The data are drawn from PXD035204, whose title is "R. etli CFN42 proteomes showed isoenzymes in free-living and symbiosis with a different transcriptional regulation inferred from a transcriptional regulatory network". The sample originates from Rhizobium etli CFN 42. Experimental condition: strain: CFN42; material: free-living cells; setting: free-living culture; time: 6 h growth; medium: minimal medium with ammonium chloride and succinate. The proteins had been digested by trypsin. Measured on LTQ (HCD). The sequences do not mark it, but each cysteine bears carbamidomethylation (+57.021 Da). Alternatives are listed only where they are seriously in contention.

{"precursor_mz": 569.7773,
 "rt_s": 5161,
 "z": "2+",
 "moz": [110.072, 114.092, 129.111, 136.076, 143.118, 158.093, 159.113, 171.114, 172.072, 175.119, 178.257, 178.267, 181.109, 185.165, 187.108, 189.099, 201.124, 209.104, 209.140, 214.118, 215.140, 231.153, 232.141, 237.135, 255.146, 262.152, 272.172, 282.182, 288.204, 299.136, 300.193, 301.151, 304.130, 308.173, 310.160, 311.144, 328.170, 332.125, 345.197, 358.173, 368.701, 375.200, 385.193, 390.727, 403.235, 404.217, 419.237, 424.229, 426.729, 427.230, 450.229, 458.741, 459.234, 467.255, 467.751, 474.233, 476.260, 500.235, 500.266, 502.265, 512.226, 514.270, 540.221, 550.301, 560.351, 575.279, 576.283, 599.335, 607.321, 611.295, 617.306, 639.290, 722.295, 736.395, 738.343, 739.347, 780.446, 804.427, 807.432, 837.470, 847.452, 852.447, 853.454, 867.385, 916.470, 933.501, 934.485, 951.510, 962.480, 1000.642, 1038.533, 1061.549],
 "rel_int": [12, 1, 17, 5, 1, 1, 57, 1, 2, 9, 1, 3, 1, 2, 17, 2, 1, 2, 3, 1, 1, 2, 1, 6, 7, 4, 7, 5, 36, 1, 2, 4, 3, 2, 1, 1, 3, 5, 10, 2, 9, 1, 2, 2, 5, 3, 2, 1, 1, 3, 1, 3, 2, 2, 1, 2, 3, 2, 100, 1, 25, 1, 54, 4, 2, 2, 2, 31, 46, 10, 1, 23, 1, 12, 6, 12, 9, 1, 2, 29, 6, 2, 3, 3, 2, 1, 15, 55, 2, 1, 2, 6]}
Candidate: [Gln->pyro-Glu]-QGYAHVPMPR
Reliability: 99%
Modified residues: cyclisation to pyroglutamate on the N-terminus; Elemental formula: C51H75N15O13S; Calculated monoisotopic mass: 1137.5389 Da; Mass error: +1.0 ppm; Explained intensity: 43%; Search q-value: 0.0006; Organism: Rhizobium etli; Measured neutral mass: 1137.540 Da
Labelled peaks:
175.119,y1 +R
272.172,y2 +P
500.266,y4 +PM
599.335,y5 +V
736.395,y6 +H
368.701,y6(2+)
807.432,y7 +A
404.217,y7(2+)
332.125,b3 +[Gln->pyro-Glu]-QGY
540.221,b5 +AH
639.290,b6 +V
867.385,b8 +PM
158.093,y1-NH3
255.146,y2-NH3
311.144,b6-H2O(2+)
304.130,a3
512.226,a5
611.295,a6
308.173,internal AHV
328.170,internal VPM
110.072,immonium H
136.076,immonium Y
Probable second peptide in the scan: VSLVYTPDSR/2 at m/z 568.80, with b2 187.108, y2 262.152, b3 300.193, y4 474.233, y5 575.279, y6 738.343, b9 962.480